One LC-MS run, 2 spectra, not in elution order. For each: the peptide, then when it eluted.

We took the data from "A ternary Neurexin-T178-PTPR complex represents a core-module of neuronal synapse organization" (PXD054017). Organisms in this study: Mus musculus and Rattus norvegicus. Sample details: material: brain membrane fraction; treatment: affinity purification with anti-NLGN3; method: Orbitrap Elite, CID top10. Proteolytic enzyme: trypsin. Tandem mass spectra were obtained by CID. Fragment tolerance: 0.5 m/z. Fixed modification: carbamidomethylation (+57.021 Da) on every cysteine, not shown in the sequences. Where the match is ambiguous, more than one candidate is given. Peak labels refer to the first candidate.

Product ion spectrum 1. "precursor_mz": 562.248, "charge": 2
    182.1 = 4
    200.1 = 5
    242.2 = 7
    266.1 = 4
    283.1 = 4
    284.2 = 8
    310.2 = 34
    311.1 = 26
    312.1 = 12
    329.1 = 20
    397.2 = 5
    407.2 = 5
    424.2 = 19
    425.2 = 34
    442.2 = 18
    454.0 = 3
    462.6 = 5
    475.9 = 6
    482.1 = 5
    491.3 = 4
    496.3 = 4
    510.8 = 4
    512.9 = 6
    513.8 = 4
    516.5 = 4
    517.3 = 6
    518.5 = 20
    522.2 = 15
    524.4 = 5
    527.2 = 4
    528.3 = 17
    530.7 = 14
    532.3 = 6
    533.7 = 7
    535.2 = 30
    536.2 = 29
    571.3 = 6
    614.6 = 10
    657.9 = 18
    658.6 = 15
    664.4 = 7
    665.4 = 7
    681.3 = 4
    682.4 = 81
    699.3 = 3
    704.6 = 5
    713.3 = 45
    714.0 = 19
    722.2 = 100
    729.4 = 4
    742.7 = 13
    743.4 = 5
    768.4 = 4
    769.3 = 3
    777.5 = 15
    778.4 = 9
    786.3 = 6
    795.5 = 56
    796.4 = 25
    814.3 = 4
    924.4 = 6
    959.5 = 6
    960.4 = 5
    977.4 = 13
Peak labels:
310.2,y2
425.2,y3
682.4,y5
795.5,y6
924.4,y7
491.3,y8 2+
200.1,b2
329.1,b3
442.2,b4
571.3,b5
699.3,b6
814.3,b7
977.4,b8
407.2,y3-H2O
664.4,y5-H2O
182.1,b2-H2O
424.2,b4-H2O
681.3,b6-H2O
959.5,b8-H2O
Hits:
  (+27.99)-NGELEQDYK, probable, 85%
Elution time: 32.9 minutes

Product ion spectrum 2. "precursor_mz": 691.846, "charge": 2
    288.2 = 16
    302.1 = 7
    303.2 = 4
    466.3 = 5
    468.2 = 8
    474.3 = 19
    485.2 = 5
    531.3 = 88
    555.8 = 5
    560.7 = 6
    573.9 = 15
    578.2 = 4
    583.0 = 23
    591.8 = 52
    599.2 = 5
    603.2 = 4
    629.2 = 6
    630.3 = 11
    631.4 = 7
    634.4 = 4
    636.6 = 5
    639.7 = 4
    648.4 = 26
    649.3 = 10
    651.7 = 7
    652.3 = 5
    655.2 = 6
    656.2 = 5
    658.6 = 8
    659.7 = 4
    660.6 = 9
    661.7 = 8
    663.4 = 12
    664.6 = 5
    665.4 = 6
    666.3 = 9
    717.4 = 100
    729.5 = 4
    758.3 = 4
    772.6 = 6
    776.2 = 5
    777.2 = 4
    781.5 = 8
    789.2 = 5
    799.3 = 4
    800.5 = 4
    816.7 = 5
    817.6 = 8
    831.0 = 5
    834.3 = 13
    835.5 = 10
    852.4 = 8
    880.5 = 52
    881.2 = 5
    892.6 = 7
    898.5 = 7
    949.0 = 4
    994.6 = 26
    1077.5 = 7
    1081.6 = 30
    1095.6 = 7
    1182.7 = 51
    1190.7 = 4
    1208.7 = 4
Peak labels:
288.2,y2
474.3,y3
531.3,y4
717.4,y5
880.5,y6
994.6,y7
1081.6,y8
1182.7,y9
591.8,y9 2+
302.1,b3
666.3,b6
852.4,b7
1095.6,b9
1208.7,b10
583.0,y9-H2O 2+
485.2,b5-H2O
834.3,b7-H2O
1077.5,b9-H2O
1190.7,b10-H2O
648.4,b6-H2O or y10 2+
Hits:
  SITSNYWGWIR, secure, 99%
Elution time: 64.6 minutes